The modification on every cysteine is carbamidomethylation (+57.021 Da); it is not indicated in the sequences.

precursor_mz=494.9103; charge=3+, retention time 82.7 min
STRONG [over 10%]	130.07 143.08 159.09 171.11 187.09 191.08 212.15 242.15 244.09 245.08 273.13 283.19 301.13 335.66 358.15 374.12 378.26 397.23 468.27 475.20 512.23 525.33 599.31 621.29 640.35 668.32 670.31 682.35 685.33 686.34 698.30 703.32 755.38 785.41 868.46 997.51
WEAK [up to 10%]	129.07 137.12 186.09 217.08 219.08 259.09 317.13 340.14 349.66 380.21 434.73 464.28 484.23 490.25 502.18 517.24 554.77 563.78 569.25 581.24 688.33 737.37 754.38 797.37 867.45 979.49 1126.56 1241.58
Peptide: IGADEEIDDFK(+8)GR(+10) [99%]
Formula: C50[13C]12H97N11[15N]6O24
Theoretical neutral mass: 1481.7117 Da
Bond coverage: 11 of 12
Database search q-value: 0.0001
Organism: Homo sapiens
Measured neutral mass: 1481.709 Da
Residues whose order the peaks leave open: G12-R13
What each peak is:
- 378.26: y3
- 525.33: y4
- 640.35: y5
- 755.38: y6
- 868.46: y7
- 434.73: y7 2+
- 997.51: y8
- 1126.56: y9
- 563.78: y9 2+
- 685.33: y12 2+
- 171.11: b2
- 242.15: b3
- 1241.58: b11
- 621.29: b11 2+
- 737.37: y6-H2O
- 979.49: y8-H2O
- 490.25: y8-H2O 2+
- 554.77: y9-H2O 2+
- 244.09: internal-GAD
- 374.12: internal-DEE

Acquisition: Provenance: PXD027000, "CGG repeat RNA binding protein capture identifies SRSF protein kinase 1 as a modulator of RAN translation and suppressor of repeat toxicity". Organism: Homo sapiens. Digestion of the proteins employed trypsin. These are HCD spectra acquired on Orbitrap Fusion.